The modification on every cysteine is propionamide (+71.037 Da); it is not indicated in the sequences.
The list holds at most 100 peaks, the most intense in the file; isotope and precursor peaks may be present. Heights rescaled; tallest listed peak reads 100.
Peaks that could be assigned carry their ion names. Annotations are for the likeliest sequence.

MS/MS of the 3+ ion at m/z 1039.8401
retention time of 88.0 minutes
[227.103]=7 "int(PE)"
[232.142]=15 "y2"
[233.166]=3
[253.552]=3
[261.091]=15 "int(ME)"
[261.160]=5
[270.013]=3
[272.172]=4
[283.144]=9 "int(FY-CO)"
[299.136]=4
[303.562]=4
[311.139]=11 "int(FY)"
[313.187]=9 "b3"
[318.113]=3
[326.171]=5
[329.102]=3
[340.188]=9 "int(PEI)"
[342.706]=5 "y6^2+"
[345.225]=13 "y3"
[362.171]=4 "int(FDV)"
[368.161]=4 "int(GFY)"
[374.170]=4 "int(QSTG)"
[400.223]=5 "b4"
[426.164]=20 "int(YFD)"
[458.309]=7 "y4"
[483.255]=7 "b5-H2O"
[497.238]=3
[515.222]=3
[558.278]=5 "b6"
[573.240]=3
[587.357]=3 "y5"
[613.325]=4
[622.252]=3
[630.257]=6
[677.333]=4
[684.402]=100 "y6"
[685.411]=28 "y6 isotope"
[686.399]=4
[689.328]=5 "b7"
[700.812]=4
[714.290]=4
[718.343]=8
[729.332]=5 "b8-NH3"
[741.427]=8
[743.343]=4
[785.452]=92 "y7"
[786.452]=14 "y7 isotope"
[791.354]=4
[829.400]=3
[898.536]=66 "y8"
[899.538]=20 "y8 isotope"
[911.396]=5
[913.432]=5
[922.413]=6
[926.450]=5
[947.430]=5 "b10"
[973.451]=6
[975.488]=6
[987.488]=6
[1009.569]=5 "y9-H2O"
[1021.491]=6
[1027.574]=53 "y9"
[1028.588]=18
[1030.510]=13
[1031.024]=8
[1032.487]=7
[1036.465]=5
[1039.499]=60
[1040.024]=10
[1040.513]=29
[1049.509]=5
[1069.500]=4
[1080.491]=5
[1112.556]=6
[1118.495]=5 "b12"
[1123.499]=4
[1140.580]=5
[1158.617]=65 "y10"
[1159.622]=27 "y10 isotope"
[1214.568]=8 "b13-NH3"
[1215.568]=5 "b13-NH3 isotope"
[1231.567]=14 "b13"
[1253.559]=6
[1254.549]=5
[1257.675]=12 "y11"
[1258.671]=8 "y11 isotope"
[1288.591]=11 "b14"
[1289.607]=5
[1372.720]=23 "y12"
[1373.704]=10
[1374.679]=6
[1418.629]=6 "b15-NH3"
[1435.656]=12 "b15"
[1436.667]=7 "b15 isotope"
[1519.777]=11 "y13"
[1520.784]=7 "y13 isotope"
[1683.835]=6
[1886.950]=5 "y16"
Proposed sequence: ALQSTGMGNSGNLGFYFDVMEITPEIIGR
Probability: 0.99
PTMs: none
Monoisotopic mass: 3116.4947 Da
Share of listed intensity explained: 68%
Backbone bonds with an ion: 21 of 28
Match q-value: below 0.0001
Protein match: Xylulose kinase (XYLB, Q3SYZ6)

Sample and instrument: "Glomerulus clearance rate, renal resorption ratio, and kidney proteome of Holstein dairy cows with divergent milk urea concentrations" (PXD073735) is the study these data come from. The sample was obtained from Bos taurus. Sample details: strain: German Holstein; material: kidney cortex and medulla; medium: total mixed ration, 15% crude protein. The protease here was trypsin. Tandem mass spectra were obtained on Q Exactive HF.